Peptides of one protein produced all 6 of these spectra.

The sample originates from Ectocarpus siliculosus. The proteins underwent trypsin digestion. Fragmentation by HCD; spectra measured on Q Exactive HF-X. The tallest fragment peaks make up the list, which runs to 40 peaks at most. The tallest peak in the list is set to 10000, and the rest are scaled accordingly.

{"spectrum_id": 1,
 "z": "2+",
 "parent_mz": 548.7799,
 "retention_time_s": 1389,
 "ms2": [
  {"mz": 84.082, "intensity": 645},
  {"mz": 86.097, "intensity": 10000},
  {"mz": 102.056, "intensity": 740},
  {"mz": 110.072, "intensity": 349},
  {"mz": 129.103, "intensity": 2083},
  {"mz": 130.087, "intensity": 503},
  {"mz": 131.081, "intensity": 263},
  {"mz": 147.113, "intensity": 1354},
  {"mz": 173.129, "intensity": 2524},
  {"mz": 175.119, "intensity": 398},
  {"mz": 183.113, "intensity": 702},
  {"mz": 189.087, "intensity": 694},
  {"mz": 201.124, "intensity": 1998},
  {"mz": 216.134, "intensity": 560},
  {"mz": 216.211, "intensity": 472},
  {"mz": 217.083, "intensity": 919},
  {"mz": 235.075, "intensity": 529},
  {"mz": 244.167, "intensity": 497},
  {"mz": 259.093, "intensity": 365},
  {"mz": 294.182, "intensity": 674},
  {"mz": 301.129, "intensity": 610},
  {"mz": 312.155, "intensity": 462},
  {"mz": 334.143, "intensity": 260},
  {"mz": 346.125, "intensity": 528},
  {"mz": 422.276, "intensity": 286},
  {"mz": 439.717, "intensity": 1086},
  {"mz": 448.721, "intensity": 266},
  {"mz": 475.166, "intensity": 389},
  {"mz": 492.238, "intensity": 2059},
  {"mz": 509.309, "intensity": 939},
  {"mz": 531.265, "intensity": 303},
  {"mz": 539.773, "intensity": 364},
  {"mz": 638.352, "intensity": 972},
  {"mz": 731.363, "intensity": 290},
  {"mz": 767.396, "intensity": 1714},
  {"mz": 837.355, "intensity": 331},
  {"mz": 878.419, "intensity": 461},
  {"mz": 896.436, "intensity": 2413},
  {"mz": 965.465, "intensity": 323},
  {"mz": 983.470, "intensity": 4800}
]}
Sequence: ISEEESKFK [secure]
What each peak is: 86.097 (immonium L/I) | 983.470 (y8) | 173.129 (a2) | 896.436 (y7) | 129.103 (y1-H2O) | 492.238 (y8++) | 201.124 (b2) | 767.396 (y6) | 147.113 (y1) | 439.717 (y7-H2O++) | 638.352 (y5) | 509.309 (y4) | 217.083 (int SE) | 102.056 (immonium E) | 183.113 (b2-H2O) | 189.087 (int SE-CO) | 294.182 (y2) | 84.082 (immonium K-NH3) | 216.134 (int SK) | 346.125 (int SEE) | 130.087 (y1-NH3) | 312.155 (b3-H2O) | 878.419 (y7-H2O) | 475.166 (int SEEE) | 259.093 (int EE) | 539.773 (prec-H2O++) | 965.465 (y8-H2O) | 422.276 (y3) | 448.721 (y7++)

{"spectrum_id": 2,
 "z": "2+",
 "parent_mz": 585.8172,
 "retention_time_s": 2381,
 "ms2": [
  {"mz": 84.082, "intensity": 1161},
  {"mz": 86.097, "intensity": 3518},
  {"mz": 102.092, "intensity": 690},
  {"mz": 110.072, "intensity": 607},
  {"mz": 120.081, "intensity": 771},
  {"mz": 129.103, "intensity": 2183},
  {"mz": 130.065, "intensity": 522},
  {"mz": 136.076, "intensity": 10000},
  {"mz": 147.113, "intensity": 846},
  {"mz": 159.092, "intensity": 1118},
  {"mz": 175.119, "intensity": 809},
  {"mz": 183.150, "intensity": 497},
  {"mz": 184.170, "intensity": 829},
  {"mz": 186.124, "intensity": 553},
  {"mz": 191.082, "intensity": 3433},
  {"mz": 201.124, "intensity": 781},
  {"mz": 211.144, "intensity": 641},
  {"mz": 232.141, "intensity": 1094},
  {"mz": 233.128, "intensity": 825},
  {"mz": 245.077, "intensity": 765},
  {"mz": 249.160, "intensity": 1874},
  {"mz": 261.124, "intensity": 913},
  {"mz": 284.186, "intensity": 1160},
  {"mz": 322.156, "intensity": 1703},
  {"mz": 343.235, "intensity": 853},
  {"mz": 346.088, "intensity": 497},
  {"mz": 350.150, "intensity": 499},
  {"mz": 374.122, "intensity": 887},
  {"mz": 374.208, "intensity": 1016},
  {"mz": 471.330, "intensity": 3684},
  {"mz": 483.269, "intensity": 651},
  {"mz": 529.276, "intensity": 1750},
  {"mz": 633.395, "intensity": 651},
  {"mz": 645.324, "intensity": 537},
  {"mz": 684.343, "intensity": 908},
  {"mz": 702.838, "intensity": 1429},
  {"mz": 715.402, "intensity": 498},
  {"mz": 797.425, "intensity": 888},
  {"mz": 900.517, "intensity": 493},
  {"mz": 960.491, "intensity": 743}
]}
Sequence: IPYLVTHDGR [secure]
What each peak is: 136.076 (immonium Y) | 86.097 (immonium L/I) | 529.276 (y9++) | 232.141 (y2) | 374.208 (b3) | 261.124 (int PY) | 684.343 (y6) | 797.425 (y7) | 233.128 (int PY-CO) | 175.119 (y1) | 201.124 (int VT) | 960.491 (y8) | 211.144 (b2) | 110.072 (immonium H) | 183.150 (a2)

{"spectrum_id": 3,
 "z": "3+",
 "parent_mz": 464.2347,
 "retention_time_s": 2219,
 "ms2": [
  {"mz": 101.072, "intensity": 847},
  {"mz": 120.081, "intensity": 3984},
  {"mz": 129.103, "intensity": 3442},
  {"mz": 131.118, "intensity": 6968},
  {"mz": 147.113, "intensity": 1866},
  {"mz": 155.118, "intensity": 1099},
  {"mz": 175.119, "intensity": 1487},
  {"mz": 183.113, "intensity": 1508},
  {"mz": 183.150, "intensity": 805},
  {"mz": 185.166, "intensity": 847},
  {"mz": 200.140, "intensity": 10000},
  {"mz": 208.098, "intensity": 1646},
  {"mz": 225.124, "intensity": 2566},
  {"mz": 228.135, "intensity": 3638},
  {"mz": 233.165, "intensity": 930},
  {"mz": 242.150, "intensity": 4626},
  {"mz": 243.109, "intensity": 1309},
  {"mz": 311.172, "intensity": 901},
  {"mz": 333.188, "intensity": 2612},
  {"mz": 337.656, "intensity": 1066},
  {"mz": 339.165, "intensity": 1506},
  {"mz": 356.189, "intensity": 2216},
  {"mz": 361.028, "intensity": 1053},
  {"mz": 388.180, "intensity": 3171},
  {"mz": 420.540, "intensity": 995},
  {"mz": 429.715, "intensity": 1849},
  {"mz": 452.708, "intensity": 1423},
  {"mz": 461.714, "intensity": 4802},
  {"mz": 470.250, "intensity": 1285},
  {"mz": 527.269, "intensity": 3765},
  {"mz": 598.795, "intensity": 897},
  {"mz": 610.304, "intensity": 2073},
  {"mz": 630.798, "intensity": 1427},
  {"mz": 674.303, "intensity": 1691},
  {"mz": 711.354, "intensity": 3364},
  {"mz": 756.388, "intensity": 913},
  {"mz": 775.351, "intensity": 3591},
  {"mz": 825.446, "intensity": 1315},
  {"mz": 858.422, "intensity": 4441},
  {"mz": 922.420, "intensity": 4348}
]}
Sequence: LQNIFTM[+15.9949]GHGTR [secure]
What each peak is: 200.140 (int NI-CO) | 461.714 (y8++) | 242.150 (b2) | 858.422 (y8-CH4SO) | 922.420 (y8) | 120.081 (immonium F) | 527.269 (y5) | 228.135 (int NI) | 775.351 (y7) | 711.354 (y7-CH4SO) | 388.180 (y7++) | 333.188 (y3) | 225.124 (b2-NH3) | 356.189 (b3) | 610.304 (y6-CH4SO) | 429.715 (y8-CH4SO++) | 674.303 (y6) | 339.165 (b3-NH3) | 175.119 (y1) | 630.798 (y11-NH3++) | 452.708 (y8-H2O++) | 243.109 (int QN) | 470.250 (y4) | 337.656 (y6++) | 101.072 (immonium Q)

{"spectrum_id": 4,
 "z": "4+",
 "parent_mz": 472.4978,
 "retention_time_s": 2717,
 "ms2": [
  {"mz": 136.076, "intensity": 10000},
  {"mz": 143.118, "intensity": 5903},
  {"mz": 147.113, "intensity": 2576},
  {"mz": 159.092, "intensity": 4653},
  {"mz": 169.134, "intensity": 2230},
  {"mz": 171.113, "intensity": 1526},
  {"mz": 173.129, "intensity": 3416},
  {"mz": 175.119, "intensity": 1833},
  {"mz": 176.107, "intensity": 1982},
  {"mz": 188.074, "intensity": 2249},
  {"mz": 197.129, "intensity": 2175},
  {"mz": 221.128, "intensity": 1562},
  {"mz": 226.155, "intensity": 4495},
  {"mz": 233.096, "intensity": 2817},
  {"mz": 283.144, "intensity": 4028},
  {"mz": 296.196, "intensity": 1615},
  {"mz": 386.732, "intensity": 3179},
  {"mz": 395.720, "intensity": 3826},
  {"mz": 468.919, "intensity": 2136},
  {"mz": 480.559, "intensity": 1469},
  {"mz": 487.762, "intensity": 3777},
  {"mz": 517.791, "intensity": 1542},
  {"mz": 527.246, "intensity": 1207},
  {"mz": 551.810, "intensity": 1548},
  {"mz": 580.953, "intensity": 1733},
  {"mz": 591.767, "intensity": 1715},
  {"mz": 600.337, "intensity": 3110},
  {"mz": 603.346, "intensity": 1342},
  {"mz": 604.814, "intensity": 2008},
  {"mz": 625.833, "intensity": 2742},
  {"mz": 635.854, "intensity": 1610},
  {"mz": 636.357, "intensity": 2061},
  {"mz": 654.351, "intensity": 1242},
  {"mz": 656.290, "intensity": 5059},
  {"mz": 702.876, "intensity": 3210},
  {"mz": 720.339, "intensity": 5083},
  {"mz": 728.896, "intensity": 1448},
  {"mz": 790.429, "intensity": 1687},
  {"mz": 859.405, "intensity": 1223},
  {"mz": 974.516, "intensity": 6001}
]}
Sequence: MEGIWAPKPSPGPHLNR [secure]
What each peak is: 974.516 (y9) | 159.092 (immonium W) | 395.720 (y7++) | 487.762 (y9++) | 600.337 (y11++) | 233.096 (a2) | 636.357 (y5) | 175.119 (y1) | 790.429 (y7) | 635.854 (y12++) | 551.810 (y10++) | 728.896 (y13++)

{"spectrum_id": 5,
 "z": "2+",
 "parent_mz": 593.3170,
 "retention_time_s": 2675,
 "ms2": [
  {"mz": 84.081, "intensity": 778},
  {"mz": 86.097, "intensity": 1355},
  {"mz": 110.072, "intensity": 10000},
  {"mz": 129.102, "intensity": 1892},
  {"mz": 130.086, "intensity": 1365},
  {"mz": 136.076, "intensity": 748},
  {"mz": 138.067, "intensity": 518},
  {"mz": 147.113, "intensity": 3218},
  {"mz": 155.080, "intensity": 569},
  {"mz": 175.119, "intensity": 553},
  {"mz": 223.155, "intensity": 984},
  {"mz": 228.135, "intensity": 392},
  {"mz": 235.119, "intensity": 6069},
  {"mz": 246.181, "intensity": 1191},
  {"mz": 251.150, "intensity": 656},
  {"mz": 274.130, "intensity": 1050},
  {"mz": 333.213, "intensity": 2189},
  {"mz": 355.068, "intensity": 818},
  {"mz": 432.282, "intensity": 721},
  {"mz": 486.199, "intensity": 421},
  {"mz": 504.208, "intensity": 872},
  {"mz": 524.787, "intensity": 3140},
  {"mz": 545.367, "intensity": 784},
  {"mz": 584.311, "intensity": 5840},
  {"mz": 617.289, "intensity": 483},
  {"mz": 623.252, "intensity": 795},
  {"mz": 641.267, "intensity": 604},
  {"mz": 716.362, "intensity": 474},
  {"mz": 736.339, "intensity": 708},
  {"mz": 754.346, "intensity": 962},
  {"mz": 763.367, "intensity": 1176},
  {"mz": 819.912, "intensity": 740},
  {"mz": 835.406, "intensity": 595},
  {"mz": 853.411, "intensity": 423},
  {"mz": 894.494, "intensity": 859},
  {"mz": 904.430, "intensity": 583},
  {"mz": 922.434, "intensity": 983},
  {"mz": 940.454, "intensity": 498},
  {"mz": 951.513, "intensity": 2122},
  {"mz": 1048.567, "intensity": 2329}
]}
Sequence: HPGSFDIVSVK [secure]
What each peak is: 110.072 (immonium H) | 235.119 (b2) | 584.311 (prec-H2O++) | 147.113 (y1) | 524.787 (y10++) | 1048.567 (y10) | 333.213 (y3) | 951.513 (y9) | 129.102 (y1-H2O) | 130.086 (y1-NH3) | 86.097 (immonium L/I) | 246.181 (y2) | 274.130 (b3-H2O) | 922.434 (b9-H2O) | 754.346 (b7) | 504.208 (int PGSFD) | 894.494 (y8) | 623.252 (b6-H2O) | 545.367 (y5) | 84.081 (immonium K-NH3) | 432.282 (y4) | 736.339 (b7-H2O) | 641.267 (b6) | 835.406 (b8-H2O) | 155.080 (int PG) | 940.454 (b9) | 617.289 (int PGSFDI)

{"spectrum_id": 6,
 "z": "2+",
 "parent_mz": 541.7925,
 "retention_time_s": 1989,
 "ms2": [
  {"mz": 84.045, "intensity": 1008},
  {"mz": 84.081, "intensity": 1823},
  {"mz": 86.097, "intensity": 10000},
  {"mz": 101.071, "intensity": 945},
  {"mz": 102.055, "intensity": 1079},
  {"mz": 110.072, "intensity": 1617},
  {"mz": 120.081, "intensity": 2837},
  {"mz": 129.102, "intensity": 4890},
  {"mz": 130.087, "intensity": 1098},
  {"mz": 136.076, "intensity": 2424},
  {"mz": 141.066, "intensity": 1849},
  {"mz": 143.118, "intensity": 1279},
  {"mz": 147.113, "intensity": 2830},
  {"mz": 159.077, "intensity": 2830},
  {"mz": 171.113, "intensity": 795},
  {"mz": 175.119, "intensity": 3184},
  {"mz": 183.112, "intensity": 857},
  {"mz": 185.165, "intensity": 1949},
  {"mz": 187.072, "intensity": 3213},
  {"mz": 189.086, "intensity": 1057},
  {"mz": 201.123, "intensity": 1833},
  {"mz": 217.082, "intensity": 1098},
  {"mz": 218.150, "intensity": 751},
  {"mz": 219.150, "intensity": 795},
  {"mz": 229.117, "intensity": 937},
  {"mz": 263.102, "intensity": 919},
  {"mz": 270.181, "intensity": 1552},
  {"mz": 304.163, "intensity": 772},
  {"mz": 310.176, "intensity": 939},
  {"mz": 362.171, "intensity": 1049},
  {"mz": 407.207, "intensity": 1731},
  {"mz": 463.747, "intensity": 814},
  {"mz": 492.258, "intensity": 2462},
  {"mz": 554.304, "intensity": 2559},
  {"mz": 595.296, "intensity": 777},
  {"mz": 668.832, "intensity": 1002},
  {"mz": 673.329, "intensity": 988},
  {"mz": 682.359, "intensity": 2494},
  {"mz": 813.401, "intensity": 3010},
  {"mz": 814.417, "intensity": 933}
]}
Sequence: VGIMQHIER [secure]
What each peak is: 86.097 (immonium L/I) | 129.102 (a2) | 175.119 (y1) | 813.401 (y6) | 554.304 (y4) | 682.359 (y5) | 492.258 (y8++) | 407.207 (y6++) | 110.072 (immonium H) | 270.181 (b3) | 143.118 (int GI-CO) | 102.055 (immonium E) | 84.045 (immonium E-H2O) | 101.071 (immonium Q) | 463.747 (y7++) | 171.113 (int GI) | 304.163 (y2)

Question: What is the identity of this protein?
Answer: 40S ribosomal protein S4 (Esi_0162_0045, D7FLZ5).

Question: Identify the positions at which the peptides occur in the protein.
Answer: MEGIWAPKPSPGPHLNR (23-39), ISEEESKFK (114-122), IPYLVTHDGR (136-145), VGIMQHIER (192-200), HPGSFDIVSVK (201-211), LQNIFTMGHGTR (222-233).

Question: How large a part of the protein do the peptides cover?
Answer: Residue count: 68 covered of 262 total (26%).